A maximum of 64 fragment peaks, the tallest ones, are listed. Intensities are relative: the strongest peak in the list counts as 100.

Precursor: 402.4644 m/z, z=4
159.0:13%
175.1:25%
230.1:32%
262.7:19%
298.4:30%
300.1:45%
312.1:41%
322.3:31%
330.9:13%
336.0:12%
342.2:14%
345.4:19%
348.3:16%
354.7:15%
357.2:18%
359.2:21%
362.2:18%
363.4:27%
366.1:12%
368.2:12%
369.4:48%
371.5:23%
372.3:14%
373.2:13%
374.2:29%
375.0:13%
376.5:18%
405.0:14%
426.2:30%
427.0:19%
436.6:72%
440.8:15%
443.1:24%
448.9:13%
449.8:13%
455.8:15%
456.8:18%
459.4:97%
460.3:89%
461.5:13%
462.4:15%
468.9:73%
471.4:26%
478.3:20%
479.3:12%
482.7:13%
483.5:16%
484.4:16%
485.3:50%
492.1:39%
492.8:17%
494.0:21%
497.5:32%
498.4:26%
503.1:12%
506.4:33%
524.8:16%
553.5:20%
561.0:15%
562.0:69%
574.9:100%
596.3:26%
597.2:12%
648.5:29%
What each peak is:
* 159.0 = imm. W
* 175.1 = y1
* 230.1 = y3++
* 300.1 = b2
* 312.1 = y2
* 357.2 = b3
* 405.0 = y6++
* 436.6 = y10+++
* 456.8 = b7++
* 468.9 = y7++
* 485.3 = b4
* 506.4 = b8++
* 562.0 = y8++
* 574.9 = b9++
* 596.3 = y4
* 597.2 = y4 isotope
* 648.5 = b10++
Match: [+27.9949]-RDGKWQIVHFHR [0.85]
Modified residues: formylation on the N-terminus
Molecular formula: C73H107N25O17
Theoretical neutral mass: 1605.8277 Da
Precursor error: +0.5 ppm
Matched intensity: 39%
Backbone bonds with an ion: 10 of 11
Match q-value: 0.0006
Observed mass: 1605.828 Da
Stretches of unproven order: R1-D2

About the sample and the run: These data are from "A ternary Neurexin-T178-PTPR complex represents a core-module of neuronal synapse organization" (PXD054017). Species in the dataset: Mus musculus and Rattus norvegicus. Recorded for this sample: material: brain membrane fraction; treatment: affinity purification with anti-RTN4R; method: Orbitrap Elite, CID top10. Proteolytic enzyme: trypsin. Low-resolution MS/MS; allow 0.5 m/z on fragment masses.